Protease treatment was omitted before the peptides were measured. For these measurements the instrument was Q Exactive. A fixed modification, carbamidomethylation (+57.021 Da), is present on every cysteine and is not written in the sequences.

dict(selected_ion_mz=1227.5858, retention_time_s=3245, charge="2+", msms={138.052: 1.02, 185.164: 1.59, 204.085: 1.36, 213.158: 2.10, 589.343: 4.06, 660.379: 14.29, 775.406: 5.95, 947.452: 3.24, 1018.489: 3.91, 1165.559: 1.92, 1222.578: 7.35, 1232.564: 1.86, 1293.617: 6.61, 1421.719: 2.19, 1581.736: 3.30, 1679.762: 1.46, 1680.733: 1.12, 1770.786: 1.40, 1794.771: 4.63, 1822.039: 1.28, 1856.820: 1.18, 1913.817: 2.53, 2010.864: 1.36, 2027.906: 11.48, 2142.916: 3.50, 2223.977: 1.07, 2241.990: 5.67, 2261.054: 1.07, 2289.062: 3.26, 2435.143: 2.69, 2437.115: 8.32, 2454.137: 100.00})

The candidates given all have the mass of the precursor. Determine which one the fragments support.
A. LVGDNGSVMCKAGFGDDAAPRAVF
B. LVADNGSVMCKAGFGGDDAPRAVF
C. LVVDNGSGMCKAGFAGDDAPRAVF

Candidate C. Ion types: b and y; matched: 13 for A, 9 for B and 19 for C.

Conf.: confident
Fragment annotation: 589.343 y5 | 660.379 y6 | 775.406 y7 | 947.452 y9 | 1018.489 y10 | 1165.559 y11 | 1222.578 y12 | 1293.617 y13 | 1421.719 y14 | 1581.736 y15 | 1856.820 y18 | 2027.906 y20 | 2142.916 y21 | 2241.990 y22 | 213.158 b2 | 1232.564 b12 | 1679.762 b17 | 1794.771 b18 | 2289.062 b23 | 2010.864 y20-NH3 | 2223.977 y22-H2O | 185.164 a2 | 2261.054 a23 | 2454.137 precursor